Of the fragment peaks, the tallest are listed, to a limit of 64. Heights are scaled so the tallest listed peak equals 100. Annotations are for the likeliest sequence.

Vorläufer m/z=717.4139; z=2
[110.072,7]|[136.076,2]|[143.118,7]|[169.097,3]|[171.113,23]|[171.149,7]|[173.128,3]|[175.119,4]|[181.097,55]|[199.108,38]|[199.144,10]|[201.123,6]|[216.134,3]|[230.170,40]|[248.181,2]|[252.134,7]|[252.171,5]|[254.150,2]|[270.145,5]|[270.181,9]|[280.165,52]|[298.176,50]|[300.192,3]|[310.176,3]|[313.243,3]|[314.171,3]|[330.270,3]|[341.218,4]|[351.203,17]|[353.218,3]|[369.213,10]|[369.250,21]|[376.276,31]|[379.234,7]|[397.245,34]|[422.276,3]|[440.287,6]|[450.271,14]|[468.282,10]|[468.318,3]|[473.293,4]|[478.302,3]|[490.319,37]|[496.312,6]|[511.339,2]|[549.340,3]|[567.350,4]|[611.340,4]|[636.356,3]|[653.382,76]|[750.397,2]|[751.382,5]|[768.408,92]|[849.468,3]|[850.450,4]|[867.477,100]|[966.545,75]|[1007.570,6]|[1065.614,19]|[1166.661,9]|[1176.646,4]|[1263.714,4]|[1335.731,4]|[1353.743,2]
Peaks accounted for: y1 376.276; y2 490.319; y3 653.382; y4 768.408; y5 867.477; y6 966.545; y7 1065.614; y8 1166.661; y9 1263.714; b2 171.113; b4 369.213; b5 468.282; b6 567.350; y2-NH3 473.293; y3-NH3 636.356; y4-H2O 750.397; y4-NH3 751.382; y5-H2O 849.468; y5-NH3 850.450; b4-H2O 351.203; b5-H2O 450.271; b6-H2O 549.340; a2 143.118; a4 341.218; a5 440.287; AP internal 169.097; VV-CO internal 171.149; TV-CO internal 173.128; PT-H2O internal 181.097; PT internal 199.108; VV internal 199.144; TV internal 201.123; APT-H2O internal 252.134; APT internal 270.145; PTV-H2O internal 280.165; PTV internal 298.176; TVV internal 300.192; VVD internal 314.171; PTVV internal 397.245; PTVVV internal 496.312; PTVVVD internal 611.340; Imm-Y 136.076; cleaved tag 230.170
Potential peptides:
  VAPTVVVDYNK[+229.1629] (confidence 0.99)
Molecular formula: C63[13C]4H109N14[15N]O19
Precursor mass error: +0.3 ppm
Explained intensity: 90%
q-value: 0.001
Residues whose order the peaks leave open: V1-A2

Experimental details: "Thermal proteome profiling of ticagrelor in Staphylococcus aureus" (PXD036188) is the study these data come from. Species of origin: Staphylococcus aureus. Recorded for this sample: tmt mix: ticagrelor doses and temperatures (2D thermal proteome profiling). The digestion used trypsin. Measurements were performed with Q Exactive as the instrument.